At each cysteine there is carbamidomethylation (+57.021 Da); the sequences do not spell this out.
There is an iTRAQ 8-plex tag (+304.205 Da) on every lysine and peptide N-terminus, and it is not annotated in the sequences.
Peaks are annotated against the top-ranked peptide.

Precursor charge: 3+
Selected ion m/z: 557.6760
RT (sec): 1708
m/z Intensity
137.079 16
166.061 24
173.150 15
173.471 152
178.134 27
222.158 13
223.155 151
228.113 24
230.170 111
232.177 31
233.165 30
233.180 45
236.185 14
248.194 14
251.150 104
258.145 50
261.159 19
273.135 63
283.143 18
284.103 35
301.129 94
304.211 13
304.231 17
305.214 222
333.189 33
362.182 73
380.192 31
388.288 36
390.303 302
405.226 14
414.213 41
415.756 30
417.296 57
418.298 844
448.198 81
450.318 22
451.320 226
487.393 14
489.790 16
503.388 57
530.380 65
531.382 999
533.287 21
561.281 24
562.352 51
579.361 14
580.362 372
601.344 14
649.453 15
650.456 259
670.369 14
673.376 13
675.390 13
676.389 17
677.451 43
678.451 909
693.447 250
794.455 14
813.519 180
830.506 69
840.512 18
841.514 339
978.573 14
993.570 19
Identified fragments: 451.320 y1, 580.362 y2, 693.447 y3, 830.506 y4, 415.756 y4(2+), 993.570 y5, 418.298 b1, 531.382 b2, 678.451 b3, 841.514 b4, 978.573 b5, 489.790 b5(2+), 562.352 y2-H2O, 390.303 a1, 503.388 a2, 650.456 a3, 813.519 a4, 223.155 internal-HL-CO, 233.165 internal-LF-CO, 251.150 internal-HL, 261.159 internal-LF, 273.135 internal-YH-CO, 301.129 internal-YH, 362.182 internal-HLE-H2O, 380.192 internal-HLE, 414.213 internal-YHL, 448.198 internal-FYH, 561.281 internal-LFYH, 305.214 tag ion
Possible peptides:
  ILFYHLEK: 0.99
Formula: C67[13C]14H127N17[15N]2O18
Calculated mass: 1670.0017 Da
Matched intensity: 85%
Cleavages seen: 7 of 7
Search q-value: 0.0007
Precursor neutral mass: 1670.006 Da
Order not fixed by the main ion series: none

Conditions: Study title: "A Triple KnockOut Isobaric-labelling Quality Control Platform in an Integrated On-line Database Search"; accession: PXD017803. Species sampled: Saccharomyces cerevisiae. The digest was prepared with trypsin. Method used for fragmentation: HCD.